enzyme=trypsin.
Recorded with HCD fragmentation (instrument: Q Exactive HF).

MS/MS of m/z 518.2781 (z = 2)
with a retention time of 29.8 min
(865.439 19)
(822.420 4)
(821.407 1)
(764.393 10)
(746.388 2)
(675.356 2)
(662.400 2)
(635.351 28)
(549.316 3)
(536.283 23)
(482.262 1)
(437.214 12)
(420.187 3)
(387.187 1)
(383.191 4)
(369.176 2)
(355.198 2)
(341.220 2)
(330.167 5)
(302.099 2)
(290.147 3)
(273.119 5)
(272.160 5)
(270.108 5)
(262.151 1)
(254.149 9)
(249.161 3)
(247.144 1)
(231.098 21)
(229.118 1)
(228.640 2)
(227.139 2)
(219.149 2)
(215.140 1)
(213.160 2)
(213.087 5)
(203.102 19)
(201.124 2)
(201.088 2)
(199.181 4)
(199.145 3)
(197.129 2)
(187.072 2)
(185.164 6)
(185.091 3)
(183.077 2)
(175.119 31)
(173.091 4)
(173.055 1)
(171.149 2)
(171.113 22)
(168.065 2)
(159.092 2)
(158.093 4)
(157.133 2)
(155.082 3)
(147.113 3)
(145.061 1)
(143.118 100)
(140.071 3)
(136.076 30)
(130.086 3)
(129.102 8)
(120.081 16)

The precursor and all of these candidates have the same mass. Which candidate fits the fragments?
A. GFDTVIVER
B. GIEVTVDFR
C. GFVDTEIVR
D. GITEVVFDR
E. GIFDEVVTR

Candidate D, GITEVVFDR.

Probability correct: 99%
Matched peaks: imm(F) = 120.081 | a2 = 143.118 | y1-NH3 = 158.093 | b2 = 171.113 | VV-CO internal = 171.149 | y1 = 175.119 | IT-H2O internal = 197.129 | VV internal = 199.145 | EV-CO internal = 201.124 | TE-CO internal = 203.102 | TE-H2O internal = 213.087 | IT internal = 215.140 | VF-CO internal = 219.149 | EV internal = 229.118 | TE internal = 231.098 | VF internal = 247.144 | b3-H2O = 254.149 | b3 = 272.160 | y2-NH3 = 273.119 | y2 = 290.147 | TEV internal = 330.167 | b4-H2O = 383.191 | y3-NH3 = 420.187 | y3 = 437.214 | b5-H2O = 482.262 | y4 = 536.283 | y5 = 635.351 | y6-H2O = 746.388 | y6 = 764.393 | y7 = 865.439